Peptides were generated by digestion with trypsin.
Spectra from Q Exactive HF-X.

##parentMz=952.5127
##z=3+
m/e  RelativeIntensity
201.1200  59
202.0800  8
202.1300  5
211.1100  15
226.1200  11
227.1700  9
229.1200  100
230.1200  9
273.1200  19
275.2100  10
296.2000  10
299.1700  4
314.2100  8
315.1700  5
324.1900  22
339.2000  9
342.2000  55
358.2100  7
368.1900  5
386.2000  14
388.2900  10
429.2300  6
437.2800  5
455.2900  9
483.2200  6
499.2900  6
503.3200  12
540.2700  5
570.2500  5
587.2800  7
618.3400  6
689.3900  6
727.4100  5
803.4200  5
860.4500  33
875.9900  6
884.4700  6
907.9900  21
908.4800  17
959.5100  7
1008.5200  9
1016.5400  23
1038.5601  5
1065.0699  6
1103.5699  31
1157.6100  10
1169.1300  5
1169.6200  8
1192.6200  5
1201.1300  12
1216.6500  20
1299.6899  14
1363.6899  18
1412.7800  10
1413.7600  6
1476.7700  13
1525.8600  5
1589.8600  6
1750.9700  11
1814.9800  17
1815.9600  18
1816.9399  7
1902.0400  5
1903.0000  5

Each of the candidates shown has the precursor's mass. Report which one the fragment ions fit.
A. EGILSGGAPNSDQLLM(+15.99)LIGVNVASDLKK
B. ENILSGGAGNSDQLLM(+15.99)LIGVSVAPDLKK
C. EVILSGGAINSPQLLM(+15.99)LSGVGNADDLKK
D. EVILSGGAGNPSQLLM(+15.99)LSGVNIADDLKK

C fits best. The b and y ions that match come to 3 for A, 3 for B, 24 for C and 12 for D.

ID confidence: 99%
Peak assignments: 201.1200 a2; 211.1100 b2-H2O; 226.1200 internal PQ; 229.1200 b2; 273.1200 internal SGGA; 275.2100 y2; 299.1700 internal AIN; 314.2100 a3; 324.1900 b3-H2O; 342.2000 b3; 388.2900 y3; 437.2800 b4-H2O; 455.2900 b4; 503.3200 y4; 618.3400 y5; 689.3900 y6; 727.4100 b8; 803.4200 y7; 860.4500 y8; 875.9900 y17-CH4SO²⁺; 907.9900 y17²⁺; 959.5100 y9; 1008.5200 y19²⁺; 1016.5400 y10; 1065.0699 y20²⁺; 1103.5699 y11; 1157.6100 y23²⁺; 1169.1300 y24-CH4SO²⁺; 1192.6200 y24-NH3²⁺; 1201.1300 y24²⁺; 1216.6500 y12; 1299.6899 y13-CH4SO; 1363.6899 y13; 1412.7800 y14-CH4SO; 1476.7700 y14; 1525.8600 y15-CH4SO; 1589.8600 y15; 1750.9700 y17-CH4SO; 1814.9800 y17